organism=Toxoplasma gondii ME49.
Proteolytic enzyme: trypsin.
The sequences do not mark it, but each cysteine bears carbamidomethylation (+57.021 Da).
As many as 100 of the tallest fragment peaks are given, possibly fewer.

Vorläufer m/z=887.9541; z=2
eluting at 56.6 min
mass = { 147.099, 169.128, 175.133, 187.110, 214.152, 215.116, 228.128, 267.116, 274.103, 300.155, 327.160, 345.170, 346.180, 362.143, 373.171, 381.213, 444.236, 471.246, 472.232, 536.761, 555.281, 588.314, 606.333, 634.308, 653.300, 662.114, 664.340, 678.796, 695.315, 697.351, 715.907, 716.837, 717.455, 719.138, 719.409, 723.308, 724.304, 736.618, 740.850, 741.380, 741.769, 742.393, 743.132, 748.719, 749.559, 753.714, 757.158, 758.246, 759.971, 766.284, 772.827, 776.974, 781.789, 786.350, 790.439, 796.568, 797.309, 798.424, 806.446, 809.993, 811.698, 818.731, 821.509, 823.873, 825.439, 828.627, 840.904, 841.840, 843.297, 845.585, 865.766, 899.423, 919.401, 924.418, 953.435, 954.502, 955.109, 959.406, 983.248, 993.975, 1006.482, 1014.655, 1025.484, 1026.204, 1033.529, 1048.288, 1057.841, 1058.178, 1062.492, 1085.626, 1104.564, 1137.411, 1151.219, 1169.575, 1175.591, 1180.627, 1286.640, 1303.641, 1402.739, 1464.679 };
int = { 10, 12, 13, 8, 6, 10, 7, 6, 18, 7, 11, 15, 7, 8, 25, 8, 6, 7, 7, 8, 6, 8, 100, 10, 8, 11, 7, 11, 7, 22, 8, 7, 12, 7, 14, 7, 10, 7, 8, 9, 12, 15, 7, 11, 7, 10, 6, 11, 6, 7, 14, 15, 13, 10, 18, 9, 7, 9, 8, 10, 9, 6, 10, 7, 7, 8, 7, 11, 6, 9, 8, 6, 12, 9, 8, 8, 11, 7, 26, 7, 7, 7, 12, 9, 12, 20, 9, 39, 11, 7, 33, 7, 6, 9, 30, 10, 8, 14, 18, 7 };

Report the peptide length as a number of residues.
17 residues in total.

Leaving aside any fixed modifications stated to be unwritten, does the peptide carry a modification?
No reportable modification.

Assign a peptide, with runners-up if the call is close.
1. GTDVVQAANEALPQFSK - almost certain

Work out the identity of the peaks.
274.10 (b3), 373.17 (b4), 381.21 (y3), 472.23 (b5), 588.31 (y11++), 606.33 (y5), 719.41 (y6), 742.39 (y14-H2O++), 790.44 (y7), 1033.53 (y9), 1104.56 (y10), 1169.58 (b12), 1175.59 (y11), 1286.64 (y12-NH3), 1303.64 (y12), 1402.74 (y13)